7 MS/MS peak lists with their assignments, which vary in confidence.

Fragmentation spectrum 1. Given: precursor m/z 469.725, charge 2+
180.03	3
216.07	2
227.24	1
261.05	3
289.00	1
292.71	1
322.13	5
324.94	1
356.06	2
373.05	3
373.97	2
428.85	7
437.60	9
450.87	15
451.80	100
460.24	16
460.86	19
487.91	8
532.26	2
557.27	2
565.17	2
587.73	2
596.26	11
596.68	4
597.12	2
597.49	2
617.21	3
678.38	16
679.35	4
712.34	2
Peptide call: IM[+15.9949]LQDM[+15.9949]R, high
Modified residues: oxidation on M2 and oxidation on M6 | Chemical formula: C37H67N11O13S2 | Monoisotopic mass: 937.4361 Da | Bond coverage: 3 of 6
Interpreted peaks:
180.03	3	unassigned
216.07	2	unassigned
227.24	1	unassigned
261.05	3	b2
289.00	1	unassigned
292.71	1	unassigned
322.13	5	y2
324.94	1	unassigned
356.06	2	unassigned
373.05	3	unassigned
373.97	2	unassigned
428.85	7	unassigned
437.60	9	unassigned
450.87	15	unassigned
451.80	100	unassigned
460.24	16	unassigned
460.86	19	precursor-18^2
487.91	8	unassigned
532.26	2	unassigned
557.27	2	unassigned
565.17	2	y4
587.73	2	unassigned
596.26	11	unassigned
596.68	4	unassigned
597.12	2	unassigned
597.49	2	unassigned
617.21	3	b5
678.38	16	y5
679.35	4	y5 M+1
712.34	2	unassigned

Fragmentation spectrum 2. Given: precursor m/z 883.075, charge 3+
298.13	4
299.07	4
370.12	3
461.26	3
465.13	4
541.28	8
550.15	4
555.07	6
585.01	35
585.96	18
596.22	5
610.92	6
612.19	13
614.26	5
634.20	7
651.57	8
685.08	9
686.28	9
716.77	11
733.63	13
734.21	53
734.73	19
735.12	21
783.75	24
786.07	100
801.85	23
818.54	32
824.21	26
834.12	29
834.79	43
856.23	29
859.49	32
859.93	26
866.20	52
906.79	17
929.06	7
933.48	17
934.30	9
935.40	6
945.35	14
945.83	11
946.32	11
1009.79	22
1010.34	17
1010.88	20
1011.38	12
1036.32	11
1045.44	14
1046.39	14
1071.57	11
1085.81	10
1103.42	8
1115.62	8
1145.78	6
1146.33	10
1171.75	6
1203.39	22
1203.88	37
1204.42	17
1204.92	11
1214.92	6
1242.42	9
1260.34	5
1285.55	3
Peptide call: QLDSNAEDGDVLRWDDLEDNSLK, high
Modified residues: none | Chemical formula: C110H171N31O45 | Monoisotopic mass: 2646.2045 Da | Bond coverage: 10 of 22
Interpreted peaks:
298.13	4	unassigned
299.07	4	unassigned
370.12	3	unassigned
461.26	3	y4
465.13	4	unassigned
541.28	8	b5-17
550.15	4	unassigned
555.07	6	unassigned
585.01	35	unassigned
585.96	18	unassigned
596.22	5	unassigned
610.92	6	unassigned
612.19	13	unassigned
614.26	5	unassigned
634.20	7	unassigned
651.57	8	unassigned
685.08	9	unassigned
686.28	9	unassigned
716.77	11	unassigned
733.63	13	unassigned
734.21	53	unassigned
734.73	19	unassigned
735.12	21	unassigned
783.75	24	unassigned
786.07	100	unassigned
801.85	23	y13^2
818.54	32	y7
824.21	26	unassigned
834.12	29	unassigned
834.79	43	unassigned
856.23	29	unassigned
859.49	32	y14^2
859.93	26	unassigned
866.20	52	unassigned
906.79	17	unassigned
929.06	7	unassigned
933.48	17	y8
934.30	9	y8 M+1
935.40	6	unassigned
945.35	14	y16^2
945.83	11	unassigned
946.32	11	unassigned
1009.79	22	unassigned
1010.34	17	y17^2
1010.88	20	unassigned
1011.38	12	unassigned
1036.32	11	unassigned
1045.44	14	b10
1046.39	14	unassigned
1071.57	11	unassigned
1085.81	10	unassigned
1103.42	8	unassigned
1115.62	8	unassigned
1145.78	6	unassigned
1146.33	10	y20^2
1171.75	6	unassigned
1203.39	22	unassigned
1203.88	37	y21^2
1204.42	17	unassigned
1204.92	11	unassigned
1214.92	6	unassigned
1242.42	9	unassigned
1260.34	5	y22^2
1285.55	3	unassigned

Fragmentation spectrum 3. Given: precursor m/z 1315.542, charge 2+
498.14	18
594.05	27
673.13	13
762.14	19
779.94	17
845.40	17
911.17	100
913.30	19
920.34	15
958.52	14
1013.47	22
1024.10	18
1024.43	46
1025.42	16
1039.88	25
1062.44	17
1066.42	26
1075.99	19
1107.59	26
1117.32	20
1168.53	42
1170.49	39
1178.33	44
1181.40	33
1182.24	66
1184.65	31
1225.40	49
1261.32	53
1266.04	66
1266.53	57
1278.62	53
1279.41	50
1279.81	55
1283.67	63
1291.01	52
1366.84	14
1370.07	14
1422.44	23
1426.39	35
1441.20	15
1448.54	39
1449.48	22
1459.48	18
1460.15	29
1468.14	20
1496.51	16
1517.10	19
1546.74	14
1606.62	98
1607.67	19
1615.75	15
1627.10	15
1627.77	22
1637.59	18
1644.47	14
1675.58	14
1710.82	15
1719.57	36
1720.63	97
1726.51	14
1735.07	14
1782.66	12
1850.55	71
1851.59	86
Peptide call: EEPAAPTSTATNMFSALMGESDDEE, fairly high
Modified residues: none | Chemical formula: C107H164N26O47S2 | Monoisotopic mass: 2629.0684 Da | Bond coverage: 8 of 24
Interpreted peaks:
498.14	18	b5
594.05	27	y5
673.13	13	unassigned
762.14	19	y7-18
779.94	17	y7
845.40	17	unassigned
911.17	100	y8
913.30	19	unassigned
920.34	15	unassigned
958.52	14	unassigned
1013.47	22	unassigned
1024.10	18	unassigned
1024.43	46	y9
1025.42	16	y9 M+1
1039.88	25	unassigned
1062.44	17	unassigned
1066.42	26	unassigned
1075.99	19	unassigned
1107.59	26	unassigned
1117.32	20	unassigned
1168.53	42	unassigned
1170.49	39	b12
1178.33	44	unassigned
1181.40	33	unassigned
1182.24	66	y11
1184.65	31	unassigned
1225.40	49	unassigned
1261.32	53	unassigned
1266.04	66	unassigned
1266.53	57	unassigned
1278.62	53	unassigned
1279.41	50	unassigned
1279.81	55	unassigned
1283.67	63	unassigned
1291.01	52	unassigned
1366.84	14	unassigned
1370.07	14	unassigned
1422.44	23	unassigned
1426.39	35	unassigned
1441.20	15	unassigned
1448.54	39	b14
1449.48	22	b14 M+1
1459.48	18	unassigned
1460.15	29	unassigned
1468.14	20	unassigned
1496.51	16	unassigned
1517.10	19	unassigned
1546.74	14	unassigned
1606.62	98	b16
1607.67	19	b16 M+1
1615.75	15	unassigned
1627.10	15	unassigned
1627.77	22	unassigned
1637.59	18	unassigned
1644.47	14	unassigned
1675.58	14	y15
1710.82	15	unassigned
1719.57	36	b17
1720.63	97	unassigned
1726.51	14	unassigned
1735.07	14	unassigned
1782.66	12	unassigned
1850.55	71	b18
1851.59	86	b18 M+1

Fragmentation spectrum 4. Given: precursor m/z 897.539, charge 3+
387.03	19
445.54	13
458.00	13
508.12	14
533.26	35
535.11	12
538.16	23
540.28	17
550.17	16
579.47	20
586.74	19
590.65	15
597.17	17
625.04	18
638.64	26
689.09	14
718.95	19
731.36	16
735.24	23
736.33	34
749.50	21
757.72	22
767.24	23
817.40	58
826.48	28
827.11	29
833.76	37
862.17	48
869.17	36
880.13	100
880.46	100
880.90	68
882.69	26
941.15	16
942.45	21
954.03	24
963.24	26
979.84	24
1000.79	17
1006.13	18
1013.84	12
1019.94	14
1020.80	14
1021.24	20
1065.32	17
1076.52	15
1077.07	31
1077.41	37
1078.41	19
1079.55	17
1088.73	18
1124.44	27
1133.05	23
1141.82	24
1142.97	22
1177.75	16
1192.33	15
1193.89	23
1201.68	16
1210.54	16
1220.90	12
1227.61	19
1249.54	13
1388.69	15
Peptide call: ISLIIIIPFIYNIVWQLLYSLR, fairly high
Modified residues: none | Chemical formula: C135H212N28O29 | Monoisotopic mass: 2689.5975 Da | Bond coverage: 6 of 21
Interpreted peaks:
387.03	19	unassigned
445.54	13	unassigned
458.00	13	unassigned
508.12	14	unassigned
533.26	35	unassigned
535.11	12	unassigned
538.16	23	y4
540.28	17	b5
550.17	16	unassigned
579.47	20	unassigned
586.74	19	unassigned
590.65	15	unassigned
597.17	17	unassigned
625.04	18	unassigned
638.64	26	unassigned
689.09	14	unassigned
718.95	19	unassigned
731.36	16	unassigned
735.24	23	unassigned
736.33	34	unassigned
749.50	21	unassigned
757.72	22	b13^2
767.24	23	unassigned
817.40	58	unassigned
826.48	28	unassigned
827.11	29	unassigned
833.76	37	unassigned
862.17	48	unassigned
869.17	36	unassigned
880.13	100	unassigned
880.46	100	unassigned
880.90	68	unassigned
882.69	26	unassigned
941.15	16	unassigned
942.45	21	unassigned
954.03	24	unassigned
963.24	26	y15^2
979.84	24	unassigned
1000.79	17	unassigned
1006.13	18	unassigned
1013.84	12	unassigned
1019.94	14	y16^2
1020.80	14	unassigned
1021.24	20	unassigned
1065.32	17	unassigned
1076.52	15	y17^2
1077.07	31	unassigned
1077.41	37	b18^2
1078.41	19	unassigned
1079.55	17	unassigned
1088.73	18	unassigned
1124.44	27	unassigned
1133.05	23	y18^2
1141.82	24	unassigned
1142.97	22	unassigned
1177.75	16	y9
1192.33	15	unassigned
1193.89	23	unassigned
1201.68	16	unassigned
1210.54	16	unassigned
1220.90	12	unassigned
1227.61	19	unassigned
1249.54	13	unassigned
1388.69	15	unassigned

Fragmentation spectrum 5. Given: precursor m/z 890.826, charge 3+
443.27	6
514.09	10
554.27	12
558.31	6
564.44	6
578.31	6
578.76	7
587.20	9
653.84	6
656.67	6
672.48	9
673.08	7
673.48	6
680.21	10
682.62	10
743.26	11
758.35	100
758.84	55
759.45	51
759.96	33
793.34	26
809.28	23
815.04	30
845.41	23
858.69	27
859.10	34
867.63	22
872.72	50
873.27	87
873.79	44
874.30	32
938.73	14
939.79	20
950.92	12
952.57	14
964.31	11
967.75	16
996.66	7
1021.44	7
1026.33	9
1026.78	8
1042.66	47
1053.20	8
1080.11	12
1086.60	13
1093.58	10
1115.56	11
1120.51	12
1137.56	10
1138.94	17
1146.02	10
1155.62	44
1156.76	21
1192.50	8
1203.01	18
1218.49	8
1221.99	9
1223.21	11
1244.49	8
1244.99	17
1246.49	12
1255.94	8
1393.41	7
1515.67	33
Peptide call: ITQISSIDAIIPGQIVDLLCESITK, fairly high
Interpreted peaks:
443.27	6	unassigned
514.09	10	unassigned
554.27	12	unassigned
558.31	6	unassigned
564.44	6	unassigned
578.31	6	b11^2
578.76	7	unassigned
587.20	9	unassigned
653.84	6	unassigned
656.67	6	unassigned
672.48	9	y12-18^2
673.08	7	unassigned
673.48	6	unassigned
680.21	10	y6
682.62	10	unassigned
743.26	11	b7
758.35	100	y14^2
758.84	55	unassigned
759.45	51	unassigned
759.96	33	unassigned
793.34	26	y7
809.28	23	unassigned
815.04	30	y15^2
845.41	23	unassigned
858.69	27	unassigned
859.10	34	unassigned
867.63	22	unassigned
872.72	50	unassigned
873.27	87	unassigned
873.79	44	unassigned
874.30	32	unassigned
938.73	14	unassigned
939.79	20	b18^2
950.92	12	unassigned
952.57	14	unassigned
964.31	11	y18^2
967.75	16	unassigned
996.66	7	unassigned
1021.44	7	y9
1026.33	9	unassigned
1026.78	8	unassigned
1042.66	47	b10
1053.20	8	unassigned
1080.11	12	unassigned
1086.60	13	unassigned
1093.58	10	unassigned
1115.56	11	unassigned
1120.51	12	y10
1137.56	10	b11-18
1138.94	17	unassigned
1146.02	10	unassigned
1155.62	44	b11 or b22^2
1156.76	21	unassigned
1192.50	8	unassigned
1203.01	18	unassigned
1218.49	8	unassigned
1221.99	9	unassigned
1223.21	11	unassigned
1244.49	8	unassigned
1244.99	17	unassigned
1246.49	12	unassigned
1255.94	8	unassigned
1393.41	7	unassigned
1515.67	33	y14

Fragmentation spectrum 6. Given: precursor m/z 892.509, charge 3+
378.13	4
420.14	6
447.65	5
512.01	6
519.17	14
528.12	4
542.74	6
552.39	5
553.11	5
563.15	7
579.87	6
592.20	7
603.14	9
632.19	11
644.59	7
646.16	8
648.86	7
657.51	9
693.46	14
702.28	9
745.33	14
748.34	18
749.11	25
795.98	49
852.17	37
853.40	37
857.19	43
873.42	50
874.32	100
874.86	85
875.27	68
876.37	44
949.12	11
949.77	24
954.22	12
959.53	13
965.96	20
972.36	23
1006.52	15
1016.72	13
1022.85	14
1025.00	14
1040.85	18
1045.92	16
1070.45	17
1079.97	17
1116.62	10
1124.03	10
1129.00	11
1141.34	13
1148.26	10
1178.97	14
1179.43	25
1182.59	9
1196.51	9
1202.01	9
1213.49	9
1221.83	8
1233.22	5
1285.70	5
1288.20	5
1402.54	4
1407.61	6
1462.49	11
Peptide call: ALELNLSVLHSWVQLVQIIVTDGK, fairly high
Modified residues: none | Chemical formula: C123H203N31O35 | Monoisotopic mass: 2674.5058 Da | Bond coverage: 9 of 23
Interpreted peaks:
378.13	4	unassigned
420.14	6	y4
447.65	5	unassigned
512.01	6	unassigned
519.17	14	y5
528.12	4	unassigned
542.74	6	unassigned
552.39	5	unassigned
553.11	5	unassigned
563.15	7	unassigned
579.87	6	unassigned
592.20	7	unassigned
603.14	9	unassigned
632.19	11	y6
644.59	7	unassigned
646.16	8	unassigned
648.86	7	unassigned
657.51	9	unassigned
693.46	14	unassigned
702.28	9	unassigned
745.33	14	y7
748.34	18	unassigned
749.11	25	unassigned
795.98	49	b14^2
852.17	37	b15^2
853.40	37	unassigned
857.19	43	unassigned
873.42	50	y8
874.32	100	unassigned
874.86	85	unassigned
875.27	68	unassigned
876.37	44	unassigned
949.12	11	unassigned
949.77	24	unassigned
954.22	12	unassigned
959.53	13	unassigned
965.96	20	b17^2
972.36	23	y9
1006.52	15	unassigned
1016.72	13	unassigned
1022.85	14	b18^2
1025.00	14	unassigned
1040.85	18	unassigned
1045.92	16	unassigned
1070.45	17	unassigned
1079.97	17	unassigned
1116.62	10	unassigned
1124.03	10	unassigned
1129.00	11	b20^2
1141.34	13	unassigned
1148.26	10	unassigned
1178.97	14	unassigned
1179.43	25	b21^2
1182.59	9	unassigned
1196.51	9	y11-17
1202.01	9	unassigned
1213.49	9	y11
1221.83	8	unassigned
1233.22	5	unassigned
1285.70	5	unassigned
1288.20	5	unassigned
1402.54	4	unassigned
1407.61	6	unassigned
1462.49	11	unassigned

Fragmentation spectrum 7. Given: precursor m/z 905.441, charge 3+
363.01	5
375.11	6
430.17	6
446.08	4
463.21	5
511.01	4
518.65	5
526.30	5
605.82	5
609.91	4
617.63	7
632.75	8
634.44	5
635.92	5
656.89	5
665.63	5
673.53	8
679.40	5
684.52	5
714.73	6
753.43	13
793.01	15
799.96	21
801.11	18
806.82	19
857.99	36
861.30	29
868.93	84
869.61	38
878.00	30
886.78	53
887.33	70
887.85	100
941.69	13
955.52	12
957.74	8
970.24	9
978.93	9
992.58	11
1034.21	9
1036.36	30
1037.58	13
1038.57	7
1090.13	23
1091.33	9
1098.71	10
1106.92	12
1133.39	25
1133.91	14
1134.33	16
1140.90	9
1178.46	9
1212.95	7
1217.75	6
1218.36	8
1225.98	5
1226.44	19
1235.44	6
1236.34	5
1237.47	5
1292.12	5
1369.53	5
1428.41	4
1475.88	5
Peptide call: SGNSQLTLASSSSTSAVESSQTGSTIAR, low
Interpreted peaks:
363.01	5	unassigned
375.11	6	unassigned
430.17	6	unassigned
446.08	4	a5
463.21	5	unassigned
511.01	4	unassigned
518.65	5	unassigned
526.30	5	unassigned
605.82	5	unassigned
609.91	4	unassigned
617.63	7	unassigned
632.75	8	unassigned
634.44	5	unassigned
635.92	5	unassigned
656.89	5	unassigned
665.63	5	unassigned
673.53	8	unassigned
679.40	5	unassigned
684.52	5	unassigned
714.73	6	unassigned
753.43	13	unassigned
793.01	15	unassigned
799.96	21	unassigned
801.11	18	unassigned
806.82	19	unassigned
857.99	36	unassigned
861.30	29	unassigned
868.93	84	unassigned
869.61	38	unassigned
878.00	30	unassigned
886.78	53	unassigned
887.33	70	unassigned
887.85	100	unassigned
941.69	13	b20^2
955.52	12	unassigned
957.74	8	y20^2
970.24	9	unassigned
978.93	9	unassigned
992.58	11	unassigned
1034.21	9	unassigned
1036.36	30	unassigned
1037.58	13	unassigned
1038.57	7	unassigned
1090.13	23	unassigned
1091.33	9	unassigned
1098.71	10	unassigned
1106.92	12	unassigned
1133.39	25	b12
1133.91	14	unassigned
1134.33	16	unassigned
1140.90	9	unassigned
1178.46	9	b25^2
1212.95	7	unassigned
1217.75	6	unassigned
1218.36	8	y12-17
1225.98	5	b26-18^2
1226.44	19	unassigned
1235.44	6	y12
1236.34	5	y12 M+1
1237.47	5	unassigned
1292.12	5	unassigned
1369.53	5	unassigned
1428.41	4	unassigned
1475.88	5	unassigned

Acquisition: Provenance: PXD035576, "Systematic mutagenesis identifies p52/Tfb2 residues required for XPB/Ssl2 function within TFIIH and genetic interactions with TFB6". The specimen is from Saccharomyces cerevisiae. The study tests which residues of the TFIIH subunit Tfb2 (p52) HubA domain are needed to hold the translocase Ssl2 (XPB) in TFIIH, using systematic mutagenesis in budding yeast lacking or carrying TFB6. The enzyme used for digestion was trypsin. These spectra were measured on Orbitrap Eclipse. The fragment scans are low resolution (about ±0.5 m/z).